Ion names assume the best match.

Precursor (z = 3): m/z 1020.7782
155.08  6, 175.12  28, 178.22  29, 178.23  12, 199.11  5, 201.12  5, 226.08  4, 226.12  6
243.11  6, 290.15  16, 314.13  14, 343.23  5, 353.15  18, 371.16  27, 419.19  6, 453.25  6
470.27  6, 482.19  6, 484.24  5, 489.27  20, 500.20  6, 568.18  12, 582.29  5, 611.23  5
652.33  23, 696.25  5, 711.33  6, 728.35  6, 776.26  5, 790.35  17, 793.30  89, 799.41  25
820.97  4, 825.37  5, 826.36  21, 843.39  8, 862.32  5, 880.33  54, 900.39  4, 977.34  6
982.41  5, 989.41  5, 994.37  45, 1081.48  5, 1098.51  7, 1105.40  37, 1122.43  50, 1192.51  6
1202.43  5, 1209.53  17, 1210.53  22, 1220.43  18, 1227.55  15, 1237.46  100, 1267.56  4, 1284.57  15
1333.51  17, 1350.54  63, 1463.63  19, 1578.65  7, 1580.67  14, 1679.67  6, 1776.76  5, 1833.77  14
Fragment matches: y1+ 175.12; y2+ 290.15; y3+ 419.19; y4+ 568.18; y5+ 696.25; y6+ 793.30; y7+ 880.33; y8+ 994.37; y9+ 1122.43; y10+ 1237.46; y11+ 1350.54; y12+ 1463.63; y13+ 1578.65; y15+ 1776.76; y16+ 1833.77; b2+ 243.11; b4+ 470.27; b6+ 728.35; b7+ 843.39; b10+ 1098.51; b11+ 1227.55; b12+ 1284.57; y6-NH3+ 776.26; y7-H2O+ 862.32; y8-NH3+ 977.34; y9-NH3+ 1105.40; y10-NH3+ 1220.43; y11-NH3+ 1333.51; b2-NH3+ 226.08; b4-NH3+ 453.25; b5-NH3+ 582.29; b6-NH3+ 711.33; b7-H2O+ 825.37; b7-NH3+ 826.36; b10-NH3+ 1081.48; b11-H2O+ 1209.53; b11-NH3+ 1210.53; b15-NH3+ 1580.67; b15-H2O++ 790.35; int(GP) 155.08; int(PT) 199.11; int(PQ) 226.12; int(PTD) 314.13; int(DGPT) 371.16
Matches:
1. QNKVEEDGPTEGPTDILDQNSPQC(+45.99)EDR - 0.99
Molecular formula: C122H194N36O52S2
Error: +1.4 ppm
Intensity explained: 81%
Observed mass: 3059.313 Da
Order not fixed by the main ion series: Q1-N2, K3-V4, G8-T10, P13-T14

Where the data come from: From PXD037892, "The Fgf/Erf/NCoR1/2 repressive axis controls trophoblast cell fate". The sample is from Mus musculus. Recorded for this sample: strain: TSGFP trophoblast stem cell line; material: trophoblast stem cells; genotype: Tbl1x-3xFlag overexpression; treatment: PD0325901; dose: 3 µM; extract: anti-FLAG co-immunoprecipitation of nuclear extract, on-bead digest; method: Orbitrap Fusion Lumos. The digest was prepared with trypsin. The spectra were recorded with HCD fragmentation.